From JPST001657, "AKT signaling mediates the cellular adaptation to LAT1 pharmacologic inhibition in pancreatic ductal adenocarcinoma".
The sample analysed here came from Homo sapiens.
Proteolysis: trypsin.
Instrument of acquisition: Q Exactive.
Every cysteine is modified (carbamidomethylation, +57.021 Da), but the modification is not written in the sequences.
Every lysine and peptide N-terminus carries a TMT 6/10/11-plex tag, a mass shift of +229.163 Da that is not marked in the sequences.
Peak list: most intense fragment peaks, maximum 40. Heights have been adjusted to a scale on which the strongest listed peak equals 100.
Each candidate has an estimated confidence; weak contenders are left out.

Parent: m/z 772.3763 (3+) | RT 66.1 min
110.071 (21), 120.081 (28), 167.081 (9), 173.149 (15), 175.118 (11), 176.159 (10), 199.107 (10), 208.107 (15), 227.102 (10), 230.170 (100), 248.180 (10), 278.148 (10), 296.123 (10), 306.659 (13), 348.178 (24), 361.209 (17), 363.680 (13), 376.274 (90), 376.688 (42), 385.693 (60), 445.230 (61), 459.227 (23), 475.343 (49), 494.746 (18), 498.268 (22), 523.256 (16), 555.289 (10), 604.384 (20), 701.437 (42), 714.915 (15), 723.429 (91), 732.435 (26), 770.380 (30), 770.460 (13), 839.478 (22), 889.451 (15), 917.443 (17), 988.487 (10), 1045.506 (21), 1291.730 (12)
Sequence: MHGGTGFAGIDSSS[Phospho]PEVK (85%); MHGGTGFAGIDS[Phospho]SSPEVK (10%); MHGGTGFAGIDSS[Phospho]SPEVK (5%)
The fragments leave the site open.
Modified residues: phosphorylation on S14
Monoisotopic mass: 2314.1070 Da
Error: +0.0 ppm
Matched intensity: 69%
Protein match: Poly(rC)-binding protein 1 (PCBP1, Q15365)
Taxon: Homo sapiens
Fragment assignments (first sequence): tag ion 230.170, y1 376.274, b6(2+) 385.693, y2 475.343, b6-H2O(2+) 376.688, y4 701.437, b6 770.380, immonium F 120.081, b5-H2O(2+) 348.178, b7(2+) 459.227, b2 498.268, b9 1045.506, immonium H 110.071, y3 604.384, b8(2+) 494.746, b1 361.209, b7 917.443, b9(2+) 523.256, a7 889.451, y5-H3PO4 770.460, b4(2+) 306.659, b3 555.289, int PE-CO 199.107, b8 988.487, b3(2+) 278.148, int PE 227.102